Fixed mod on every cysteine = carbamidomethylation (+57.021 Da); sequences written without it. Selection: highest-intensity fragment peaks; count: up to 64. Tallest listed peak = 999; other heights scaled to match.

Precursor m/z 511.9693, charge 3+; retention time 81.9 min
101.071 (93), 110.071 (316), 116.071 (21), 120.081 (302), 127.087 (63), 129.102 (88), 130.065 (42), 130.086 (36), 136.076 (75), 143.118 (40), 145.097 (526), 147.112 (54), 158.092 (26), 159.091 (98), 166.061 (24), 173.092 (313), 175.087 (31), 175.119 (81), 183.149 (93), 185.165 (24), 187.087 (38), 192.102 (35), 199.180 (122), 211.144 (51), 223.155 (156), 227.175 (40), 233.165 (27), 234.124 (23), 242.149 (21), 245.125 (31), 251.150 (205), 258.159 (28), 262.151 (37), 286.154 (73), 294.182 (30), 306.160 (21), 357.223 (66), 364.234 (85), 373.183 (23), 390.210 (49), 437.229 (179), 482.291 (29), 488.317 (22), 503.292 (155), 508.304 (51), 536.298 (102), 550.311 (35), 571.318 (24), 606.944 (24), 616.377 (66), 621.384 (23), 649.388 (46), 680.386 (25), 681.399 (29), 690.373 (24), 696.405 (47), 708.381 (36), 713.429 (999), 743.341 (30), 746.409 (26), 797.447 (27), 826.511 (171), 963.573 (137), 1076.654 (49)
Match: TAVWLHIPILQSR - 0.99
Modified residues: none; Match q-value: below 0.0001; Protein: Nucleoside diphosphate-linked moiety X motif 6 (NUDT6, P53370); Residues: 91-103; Species: Homo sapiens
Assignments:
101.071 93 Q immonium
110.071 316 H immonium
116.071 21 unknown
120.081 302 unknown
127.087 63 unknown
129.102 88 unknown
130.065 42 unknown
130.086 36 unknown
136.076 75 unknown
143.118 40 unknown
145.097 526 a2
147.112 54 unknown
158.092 26 y1-NH3
159.091 98 W immonium
166.061 24 unknown
173.092 313 b2
175.087 31 unknown
175.119 81 y1
183.149 93 int IP-CO
185.165 24 unknown
187.087 38 unknown
192.102 35 unknown
199.180 122 int IL-CO
211.144 51 int IP
223.155 156 int LH-CO
227.175 40 int IL
233.165 27 unknown
234.124 23 unknown
242.149 21 int LQ
245.125 31 y2-NH3
251.150 205 int LH
258.159 28 int VW-CO
262.151 37 y2
286.154 73 int VW
294.182 30 unknown
306.160 21 unknown
357.223 66 y6²⁺
364.234 85 int LHI
373.183 23 y3-NH3
390.210 49 y3
437.229 179 int WLH
482.291 29 y8²⁺
488.317 22 unknown
503.292 155 y4
508.304 51 unknown
536.298 102 int VWLH
550.311 35 int WLHI
571.318 24 b5
606.944 24 unknown
616.377 66 y5
621.384 23 unknown
649.388 46 unknown
680.386 25 b12²⁺
681.399 29 y11²⁺
690.373 24 b6-H2O
696.405 47 y6-NH3
708.381 36 b6
713.429 999 y6
743.341 30 unknown
746.409 26 unknown
797.447 27 unknown
826.511 171 y7
963.573 137 y8
1076.654 49 y9

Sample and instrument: Organism(s): Homo sapiens. The protein sample was treated with trypsin for digestion. Setup: Q Exactive Plus, HCD.